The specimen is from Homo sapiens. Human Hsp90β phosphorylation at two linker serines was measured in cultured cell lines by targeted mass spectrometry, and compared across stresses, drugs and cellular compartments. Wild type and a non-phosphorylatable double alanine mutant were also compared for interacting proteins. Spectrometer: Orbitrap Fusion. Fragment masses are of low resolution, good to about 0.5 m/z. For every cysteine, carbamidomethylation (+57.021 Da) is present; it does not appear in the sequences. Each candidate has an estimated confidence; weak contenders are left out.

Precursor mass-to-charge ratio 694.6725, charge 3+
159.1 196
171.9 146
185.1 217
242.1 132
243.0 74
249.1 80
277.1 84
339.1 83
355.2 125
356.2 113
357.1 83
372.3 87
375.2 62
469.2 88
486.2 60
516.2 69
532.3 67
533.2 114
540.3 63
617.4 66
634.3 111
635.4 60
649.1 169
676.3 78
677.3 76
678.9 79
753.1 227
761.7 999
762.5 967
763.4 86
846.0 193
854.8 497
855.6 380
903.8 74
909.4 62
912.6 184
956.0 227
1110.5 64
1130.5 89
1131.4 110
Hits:
#1 GNSDWPER[Label:13C(6)15N(4)]PGLTQTGPGHR[Label:13C(6)15N(4)], very high, 99%
Chemical formula: C75[13C]12H132N22[15N]8O29
Error: +0.7 ppm
Species: Homo sapiens
Precursor neutral mass: 2080.996 Da
Labelled peaks: y14²⁺ = 761.7, y15²⁺ = 854.8, y17²⁺ = 956.0, y14-H2O²⁺ = 753.1, y1 = 185.1, Imm-W = 159.1, y15-H2O²⁺ = 846.0, y16²⁺ = 912.6, y12²⁺ = 649.1, b2 = 171.9, b3-NH3 = 242.1, y5 = 533.2, y6 = 634.3, y11 = 1130.5, a5 = 532.3, y6 iso1 = 635.4